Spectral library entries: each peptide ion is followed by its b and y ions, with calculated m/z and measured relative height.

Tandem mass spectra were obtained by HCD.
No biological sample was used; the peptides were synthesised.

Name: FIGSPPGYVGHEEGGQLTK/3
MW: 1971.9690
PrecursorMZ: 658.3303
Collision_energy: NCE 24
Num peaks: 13
261.160 21 b2
318.181 4 b3
405.213 7 b4
659.325 3 y12(2+)
736.362 6 y14(2+)
784.889 84 y15(2+)
828.405 7 y16(2+)
856.916 100 y17(2+)
861.431 1 y8
913.458 4 y18(2+)
1055.512 3 y10
1154.580 1 y11
1471.718 1 y14

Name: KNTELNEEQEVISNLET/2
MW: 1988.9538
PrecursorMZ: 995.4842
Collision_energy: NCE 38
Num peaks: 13
120.066 30 y1
249.108 19 y2
473.235 44 b4
479.727 30 b8(2+)
543.757 21 b9(2+)
586.320 77 b5
608.278 53 b10(2+)
700.362 47 b6
829.405 60 b7
958.448 77 b8
1086.506 65 b9
1215.549 100 b10
1314.617 35 b11

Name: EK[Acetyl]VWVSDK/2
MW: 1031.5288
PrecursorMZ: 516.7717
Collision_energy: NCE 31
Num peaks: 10
147.113 16 y1
262.140 16 y2
300.155 23 b2
349.172 81 y3
399.224 8 b3
448.240 55 y4
452.250 2 y7(2+)
634.320 100 y5
733.388 81 y6
903.493 1 y7

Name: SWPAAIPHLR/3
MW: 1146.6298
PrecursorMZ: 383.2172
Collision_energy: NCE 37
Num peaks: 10
175.119 27 y1
213.135 4 y3(2+)
261.661 15 y4(2+)
274.119 13 b2
288.203 12 y2
425.262 13 y3
522.315 100 y4
635.399 10 y5
706.436 27 y6
777.473 28 y7

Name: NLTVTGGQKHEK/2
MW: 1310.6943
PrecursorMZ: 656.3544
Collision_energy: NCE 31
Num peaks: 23
147.113 10 y1
228.134 70 b2
276.155 11 y2
329.182 31 b3
392.209 1 y7(2+)
413.214 28 y3
428.250 3 b4
442.733 15 y8(2+)
492.267 12 y9(2+)
518.780 3 b10(2+)
529.298 4 b5
541.309 8 y4
542.791 49 y10(2+)
583.302 10 b11(2+)
599.333 13 y11(2+)
669.368 2 y5
726.389 12 y6
771.400 1 b8
783.411 46 y7
884.458 100 y8
983.527 50 y9
1084.575 67 y10
1165.596 3 b11

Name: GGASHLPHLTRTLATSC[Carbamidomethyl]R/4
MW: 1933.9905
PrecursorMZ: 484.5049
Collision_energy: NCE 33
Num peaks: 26
115.050 6 b2
175.119 3 y1
186.087 3 b3
335.150 2 y2
379.191 4 b8(2+)
410.178 2 b5
422.182 5 y3
439.235 9 y11(3+)
471.586 7 y12(3+)
509.280 2 y13(3+)
523.229 7 y4
533.277 18 y9(2+)
554.967 6 y14(3+)
564.307 1 b11(2+)
583.977 12 y15(3+)
589.819 42 y10(2+)
594.266 5 y5
607.656 5 y16(3+)
620.315 2 b7
626.664 2 y17(3+)
658.349 13 y11(2+)
706.875 100 y12(2+)
757.374 1 b8
763.417 21 y13(2+)
808.398 2 y7
831.946 1 y14(2+)

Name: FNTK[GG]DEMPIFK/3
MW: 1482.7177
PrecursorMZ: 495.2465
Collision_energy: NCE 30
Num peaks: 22
147.113 14 y1
204.136 1 y3(2+)
252.663 32 y4(2+)
262.119 19 b2
294.181 53 y2
303.156 2 b4(2+)
318.183 2 y5(2+)
363.166 4 b3
407.265 10 y3
425.190 1 b6(2+)
504.318 100 y4
561.287 6 y8(2+)
605.304 2 b4
611.810 12 y9(2+)
635.359 17 y5
668.832 2 y10(2+)
720.331 3 b5
764.401 8 y6
849.374 12 b6
879.428 19 y7
980.414 2 b7
1121.566 2 y8

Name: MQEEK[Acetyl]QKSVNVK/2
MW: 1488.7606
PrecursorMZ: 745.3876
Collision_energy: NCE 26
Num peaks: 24
147.113 41 y1
246.181 31 y2
260.106 59 b2
360.224 38 y3
389.149 31 b3
459.293 18 y4
518.192 16 b4
546.325 38 y5
551.317 25 y9(2+)
615.838 71 y10(2+)
622.801 32 b10(2+)
672.335 38 b11(2+)
674.420 43 y6
679.867 37 y11(2+)
688.297 17 b5
802.478 34 y7
816.356 25 b6
944.451 17 b7
972.584 34 y8
1101.626 47 y9
1130.551 23 b9
1230.669 100 y10
1244.594 22 b10
1343.662 37 b11

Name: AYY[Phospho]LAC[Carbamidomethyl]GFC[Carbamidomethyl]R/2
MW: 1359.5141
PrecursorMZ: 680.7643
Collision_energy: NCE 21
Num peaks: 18
175.119 16 y1
235.108 28 b2
335.150 24 y2
478.137 100 b3
482.218 10 y3
539.240 61 y4
563.714 24 y8(2+)
591.221 53 b4
645.246 26 y9(2+)
662.259 53 b5
699.270 90 y5
770.307 90 y6
822.289 25 b6
879.311 3 b7
883.391 67 y7
1026.379 10 b8
1126.421 68 y8
1186.410 7 b9

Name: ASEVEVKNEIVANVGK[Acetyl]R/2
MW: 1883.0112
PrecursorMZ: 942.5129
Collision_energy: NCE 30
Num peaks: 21
175.119 17 y1
288.119 25 b3
387.187 22 b4
402.246 20 y3
501.314 5 y4
516.230 39 b5
615.298 6 b6
635.367 11 y11(2+)
684.902 26 y12(2+)
686.394 43 y6
785.463 40 y7
798.957 20 y14(2+)
857.436 5 b8
898.547 35 y8
986.479 18 b9
1027.589 32 y9
1099.563 5 b10
1141.632 100 y10
1269.727 72 y11
1368.796 32 y12
1497.838 21 y13

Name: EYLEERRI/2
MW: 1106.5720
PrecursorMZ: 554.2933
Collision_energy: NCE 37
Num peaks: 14
132.102 4 y1
287.177 34 y4(2+)
288.203 16 y2
293.113 46 b2
351.698 12 y5(2+)
406.197 9 b3
408.240 9 y6(2+)
444.304 18 y3
488.746 100 b7(2+)
489.772 39 y7(2+)
535.240 6 b4
702.389 11 y5
815.473 7 y6
820.384 10 b6

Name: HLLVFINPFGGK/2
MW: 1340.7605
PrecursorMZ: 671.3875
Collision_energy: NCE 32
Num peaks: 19
147.113 6 y1
204.134 7 y2
251.150 100 b2
261.156 18 y3
364.234 21 b3
408.224 4 y4
463.303 14 b4
505.277 55 y5
610.371 7 b5
619.320 20 y6
723.455 6 b6
732.404 11 y7
837.498 12 b7
879.472 25 y8
934.551 14 b8
978.541 24 y9
1081.619 2 b9
1091.625 47 y10
1204.709 10 y11

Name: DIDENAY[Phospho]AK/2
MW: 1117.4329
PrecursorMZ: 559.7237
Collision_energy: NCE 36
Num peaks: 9
147.113 32 y1
218.150 34 y2
229.118 56 b2
344.145 18 b3
461.180 95 y3
532.217 69 y4
646.260 66 y5
775.302 25 y6
890.329 100 y7

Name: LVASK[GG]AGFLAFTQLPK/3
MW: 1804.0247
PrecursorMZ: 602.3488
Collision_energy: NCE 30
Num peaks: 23
147.113 16 y1
213.160 76 b2
244.166 57 y2
284.197 10 b3
357.250 12 y3
367.216 6 y6(2+)
459.276 4 y8(2+)
485.308 7 y4
586.356 44 y5
717.909 16 y12(2+)
733.424 76 y6
741.425 6 b7
761.425 21 y13(2+)
796.943 42 y14(2+)
804.461 100 y7
846.478 8 y15(2+)
888.494 36 b8
917.545 30 y8
1001.578 7 b9
1064.614 10 y9
1072.615 7 b10
1121.635 33 y10
1192.672 29 y11